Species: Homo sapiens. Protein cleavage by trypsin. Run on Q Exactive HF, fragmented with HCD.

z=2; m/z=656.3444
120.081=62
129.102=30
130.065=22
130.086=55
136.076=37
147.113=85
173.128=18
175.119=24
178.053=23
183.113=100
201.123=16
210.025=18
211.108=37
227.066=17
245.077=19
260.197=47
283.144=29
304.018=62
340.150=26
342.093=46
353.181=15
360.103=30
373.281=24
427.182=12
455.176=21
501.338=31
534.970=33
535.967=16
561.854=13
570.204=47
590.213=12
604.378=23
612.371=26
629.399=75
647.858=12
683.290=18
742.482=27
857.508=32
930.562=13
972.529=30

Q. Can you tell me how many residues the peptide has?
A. 11 amino acid residues.

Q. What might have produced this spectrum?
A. [Gln->pyro-Glu]-QVEDDIQQLLK - 99%

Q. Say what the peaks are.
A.
183.11 → a2
147.11 → y1
629.40 → y5
130.09 → y1-NH3
570.20 → b5
260.20 → y2
342.09 → int(EDD-H2O)
211.11 → b2
857.51 → y7
501.34 → y4
360.10 → int(EDD)
129.10 → y1-H2O
972.53 → y8
742.48 → y6
340.15 → b3
612.37 → y5-NH3
373.28 → y3
455.18 → b4
245.08 → int(ED)
683.29 → b6
227.07 → int(ED-H2O)
427.18 → a4

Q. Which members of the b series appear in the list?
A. b2, b3, b4, b5 and b6.

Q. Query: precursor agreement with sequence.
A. Expected m/z 656.3432; deviation +1.9 ppm.

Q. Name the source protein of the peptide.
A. 26S proteasome regulatory subunit 7 (PSMC2, P35998), residues 47 to 57.

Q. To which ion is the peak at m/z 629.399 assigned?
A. The signal at m/z 629.399 is annotated y5: the last 5 residues (QQLLK), charge 1+.